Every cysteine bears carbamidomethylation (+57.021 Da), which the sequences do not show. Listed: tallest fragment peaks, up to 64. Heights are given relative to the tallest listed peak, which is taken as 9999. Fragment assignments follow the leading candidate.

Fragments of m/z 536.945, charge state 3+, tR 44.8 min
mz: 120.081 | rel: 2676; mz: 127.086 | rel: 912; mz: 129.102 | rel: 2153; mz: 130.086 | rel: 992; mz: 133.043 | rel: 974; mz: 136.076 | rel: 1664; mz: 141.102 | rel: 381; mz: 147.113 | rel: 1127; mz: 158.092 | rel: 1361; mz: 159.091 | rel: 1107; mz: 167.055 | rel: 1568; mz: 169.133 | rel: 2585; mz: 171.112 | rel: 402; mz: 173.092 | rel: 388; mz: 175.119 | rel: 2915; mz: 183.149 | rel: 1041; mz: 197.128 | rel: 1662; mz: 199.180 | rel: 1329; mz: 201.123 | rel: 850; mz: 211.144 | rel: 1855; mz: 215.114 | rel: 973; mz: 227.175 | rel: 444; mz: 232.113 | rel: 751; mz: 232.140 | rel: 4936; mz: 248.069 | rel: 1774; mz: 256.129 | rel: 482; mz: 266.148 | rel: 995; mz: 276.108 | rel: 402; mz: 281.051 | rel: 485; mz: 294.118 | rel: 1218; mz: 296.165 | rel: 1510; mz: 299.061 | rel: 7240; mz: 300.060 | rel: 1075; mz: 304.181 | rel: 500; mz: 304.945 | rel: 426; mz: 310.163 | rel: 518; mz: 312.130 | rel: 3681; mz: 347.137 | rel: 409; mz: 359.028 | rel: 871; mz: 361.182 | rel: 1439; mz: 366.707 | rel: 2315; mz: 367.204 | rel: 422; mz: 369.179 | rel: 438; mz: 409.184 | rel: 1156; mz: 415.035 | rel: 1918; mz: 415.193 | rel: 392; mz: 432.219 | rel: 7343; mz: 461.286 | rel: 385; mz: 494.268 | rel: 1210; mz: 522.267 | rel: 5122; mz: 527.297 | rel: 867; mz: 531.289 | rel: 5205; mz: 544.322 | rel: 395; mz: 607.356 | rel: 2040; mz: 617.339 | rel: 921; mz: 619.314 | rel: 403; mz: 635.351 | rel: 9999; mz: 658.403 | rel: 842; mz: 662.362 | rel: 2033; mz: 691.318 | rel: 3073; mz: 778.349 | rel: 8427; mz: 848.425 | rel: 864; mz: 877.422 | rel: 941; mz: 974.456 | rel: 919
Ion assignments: 133.043 -> immonium C(cam); 158.092 -> y1-NH3; 169.133 -> internal PV-CO; 171.112 -> internal VA; 175.119 -> y1; 183.149 -> internal PL-CO; 197.128 -> internal PV; 199.180 -> internal LI-CO; 211.144 -> internal PL; 215.114 -> y2-NH3; 227.175 -> internal LI; 232.140 -> y2; 248.069 -> internal SC; 266.148 -> y5(2+); 294.118 -> b3-H2O; 312.130 -> b3; 347.137 -> internal VSC; 361.182 -> y3; 366.707 -> b7(2+); 409.184 -> b4; 415.193 -> y4-NH3; 432.219 -> y4; 461.286 -> internal HPLI; 494.268 -> a5; 522.267 -> b5; 531.289 -> y5; 607.356 -> a6; 617.339 -> b6-H2O; 635.351 -> b6; 691.318 -> y6; 778.349 -> y7; 877.422 -> y8
Potential peptides:
1. SSHPLIPVSCVAEGR - 99%
PTMs: only the fixed ones | Share of listed intensity explained: 68% | Backbone bonds with an ion: 12 of 14 | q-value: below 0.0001 | Protein match: Actin-modulator (DPMN_118095, A0A9D4JQT0) | Observed mass: 1607.813 Da

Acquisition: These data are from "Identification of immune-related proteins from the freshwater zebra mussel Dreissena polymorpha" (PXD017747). The sample was prepared from Dreissena polymorpha. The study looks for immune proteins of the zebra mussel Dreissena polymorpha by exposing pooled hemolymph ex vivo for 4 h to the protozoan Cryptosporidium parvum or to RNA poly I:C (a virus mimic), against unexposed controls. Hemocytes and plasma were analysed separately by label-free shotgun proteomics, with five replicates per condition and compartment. Peptides were produced with trypsin as the protease. The measurements were made on Q Exactive HF.